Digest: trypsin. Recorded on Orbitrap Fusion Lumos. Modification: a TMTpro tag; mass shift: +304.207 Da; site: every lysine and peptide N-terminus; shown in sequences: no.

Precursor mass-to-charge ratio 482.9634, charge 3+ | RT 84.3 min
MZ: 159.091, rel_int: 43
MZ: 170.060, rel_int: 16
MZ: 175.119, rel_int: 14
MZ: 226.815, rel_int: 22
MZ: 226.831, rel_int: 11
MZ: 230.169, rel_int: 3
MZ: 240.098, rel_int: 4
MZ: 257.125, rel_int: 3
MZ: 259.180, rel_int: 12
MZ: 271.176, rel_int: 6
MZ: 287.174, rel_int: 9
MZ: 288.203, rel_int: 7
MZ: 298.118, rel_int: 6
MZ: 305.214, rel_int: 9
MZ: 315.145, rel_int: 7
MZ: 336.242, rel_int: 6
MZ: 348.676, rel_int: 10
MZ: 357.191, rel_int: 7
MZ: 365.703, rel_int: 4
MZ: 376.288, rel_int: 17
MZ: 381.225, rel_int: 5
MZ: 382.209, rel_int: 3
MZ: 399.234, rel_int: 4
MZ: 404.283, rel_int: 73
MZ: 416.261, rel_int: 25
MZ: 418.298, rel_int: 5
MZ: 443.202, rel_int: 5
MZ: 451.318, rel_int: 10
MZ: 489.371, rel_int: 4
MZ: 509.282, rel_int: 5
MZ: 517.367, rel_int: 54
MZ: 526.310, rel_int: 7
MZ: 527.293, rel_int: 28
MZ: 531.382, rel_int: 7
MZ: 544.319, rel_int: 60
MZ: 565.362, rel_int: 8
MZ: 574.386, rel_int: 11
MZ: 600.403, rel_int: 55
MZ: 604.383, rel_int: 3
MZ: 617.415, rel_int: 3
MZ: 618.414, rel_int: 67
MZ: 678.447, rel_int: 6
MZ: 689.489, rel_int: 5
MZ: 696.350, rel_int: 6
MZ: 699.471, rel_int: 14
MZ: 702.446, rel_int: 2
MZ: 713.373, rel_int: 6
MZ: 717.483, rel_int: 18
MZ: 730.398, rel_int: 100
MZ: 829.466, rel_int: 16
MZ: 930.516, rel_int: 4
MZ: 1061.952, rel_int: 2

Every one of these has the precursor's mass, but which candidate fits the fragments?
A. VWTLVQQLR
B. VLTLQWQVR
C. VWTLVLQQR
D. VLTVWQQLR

D. b and y ions with a match: 5 for A, 6 for B, 3 for C and 12 for D.

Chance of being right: 99%
Interpreted peaks:
159.091  imm. W
175.119  y1
257.125  internal-QQ
271.176  y2-NH3
288.203  y2
305.214  whole tag
315.145  internal-WQ
357.191  y5-NH3^2
365.703  y5^2
376.288  a1
399.234  y3-NH3
404.283  b1
416.261  y3
443.202  internal-WQQ
489.371  a2
517.367  b2
526.310  y4-H2O
527.293  y4-NH3
544.319  y4
600.403  b3-H2O
618.414  b3
689.489  a4
699.471  b4-H2O
713.373  y5-NH3
717.483  b4
730.398  y5
829.466  y6
930.516  y7